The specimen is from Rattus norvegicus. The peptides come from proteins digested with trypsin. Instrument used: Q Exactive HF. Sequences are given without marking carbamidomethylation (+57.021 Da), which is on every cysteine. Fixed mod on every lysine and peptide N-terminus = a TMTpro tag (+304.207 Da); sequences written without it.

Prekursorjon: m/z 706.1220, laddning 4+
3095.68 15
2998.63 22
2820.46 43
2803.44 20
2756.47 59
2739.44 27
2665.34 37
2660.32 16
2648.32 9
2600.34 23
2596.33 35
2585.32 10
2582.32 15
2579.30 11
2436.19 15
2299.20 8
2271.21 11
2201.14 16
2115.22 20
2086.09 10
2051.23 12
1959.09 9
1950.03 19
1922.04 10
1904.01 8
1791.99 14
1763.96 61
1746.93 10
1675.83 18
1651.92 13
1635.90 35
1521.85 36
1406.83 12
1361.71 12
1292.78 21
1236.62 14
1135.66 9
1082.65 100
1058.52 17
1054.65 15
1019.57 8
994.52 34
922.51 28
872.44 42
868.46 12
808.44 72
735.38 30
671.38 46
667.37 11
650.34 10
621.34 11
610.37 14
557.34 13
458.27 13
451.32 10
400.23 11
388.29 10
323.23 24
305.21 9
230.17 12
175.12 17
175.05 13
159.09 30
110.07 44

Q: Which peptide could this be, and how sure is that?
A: GSSNKPLNDNQWHNVM[Oxidation]ISR - 99%

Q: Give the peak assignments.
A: 110.07 imm. H; 159.09 imm. W; 175.12 y1; 305.21 whole tag; 458.27 y4-CH4SO; 557.34 y5-CH4SO; 621.34 y5; 650.34 b4; 671.38 y6-CH4SO; 735.38 y6; 808.44 y7-CH4SO; 872.44 y7; 994.52 y8-CH4SO; 1054.65 a5; 1058.52 y8; 1082.65 b5; 1236.62 y10-CH4SO; 1292.78 b7; 1406.83 b8; 1521.85 b9; 1635.90 b10; 1675.83 y14-CH4SO; 1746.93 b11-NH3; 1763.96 b11; 1922.04 a12; 1950.03 b12; 2201.14 b14

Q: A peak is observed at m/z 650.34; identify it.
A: The ion b4 gives the peak at m/z 650.34; it corresponds to the first 4 residues (GSSN), charge 1+.

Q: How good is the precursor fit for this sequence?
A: The deviation from the calculated m/z of 706.1219 is +0.1 ppm.

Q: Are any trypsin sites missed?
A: No.

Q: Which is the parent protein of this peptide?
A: Neurexin-1 (Nrxn1, Q63372), residues 1000 to 1018 (other genes whose proteins hold it: 1).